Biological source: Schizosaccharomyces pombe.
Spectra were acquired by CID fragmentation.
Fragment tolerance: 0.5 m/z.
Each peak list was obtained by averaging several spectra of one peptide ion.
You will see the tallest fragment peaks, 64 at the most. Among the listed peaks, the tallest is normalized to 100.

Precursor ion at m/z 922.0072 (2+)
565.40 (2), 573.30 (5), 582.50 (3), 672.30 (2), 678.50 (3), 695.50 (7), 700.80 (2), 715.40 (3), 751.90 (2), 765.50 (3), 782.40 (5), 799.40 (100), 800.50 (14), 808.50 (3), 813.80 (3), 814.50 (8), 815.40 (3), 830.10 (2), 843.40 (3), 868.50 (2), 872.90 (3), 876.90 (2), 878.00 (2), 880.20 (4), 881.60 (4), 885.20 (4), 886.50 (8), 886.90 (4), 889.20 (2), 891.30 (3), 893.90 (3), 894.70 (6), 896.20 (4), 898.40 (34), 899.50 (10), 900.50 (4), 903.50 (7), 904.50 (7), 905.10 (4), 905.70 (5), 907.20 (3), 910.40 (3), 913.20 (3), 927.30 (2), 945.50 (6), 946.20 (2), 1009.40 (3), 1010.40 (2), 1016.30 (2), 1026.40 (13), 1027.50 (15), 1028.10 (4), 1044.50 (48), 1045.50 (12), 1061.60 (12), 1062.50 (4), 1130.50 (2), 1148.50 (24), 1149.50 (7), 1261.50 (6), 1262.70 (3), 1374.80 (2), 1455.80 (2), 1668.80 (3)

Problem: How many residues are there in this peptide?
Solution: Peptide length = 16 residues.

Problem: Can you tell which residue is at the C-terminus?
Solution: R, that is, arginine.

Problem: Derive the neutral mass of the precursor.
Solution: First m/z − 1.00728, then × 2: 1842.000 Da.

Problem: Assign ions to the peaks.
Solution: 573.30: y5; 799.40: y7 +PE; 898.40: y8 +V; 1061.60: y9 +Y; 1148.50: y10 +S; 1374.80: y12 +LI; 808.50: y14²⁺ +LQ; 695.50: b6; 782.40: b7 +S; 945.50: b8 +Y; 1044.50: b9 +V; 1455.80: b13; 1668.80: b15 +NV; 1130.50: y10-H2O; 565.40: b5-NH3; 678.50: b6-NH3; 765.50: b7-NH3; 1026.40: b9-H2O; 1027.50: b9-NH3; 800.50: y7+i; 899.50: y8+i; 1045.50: b9+i; 1062.50: y9+i; 1149.50: y10+i

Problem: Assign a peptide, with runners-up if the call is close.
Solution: NLLQLISYVPENANVR
Posterior probability: 99%

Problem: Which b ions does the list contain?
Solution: b6, b7, b8, b9, b13 and b15.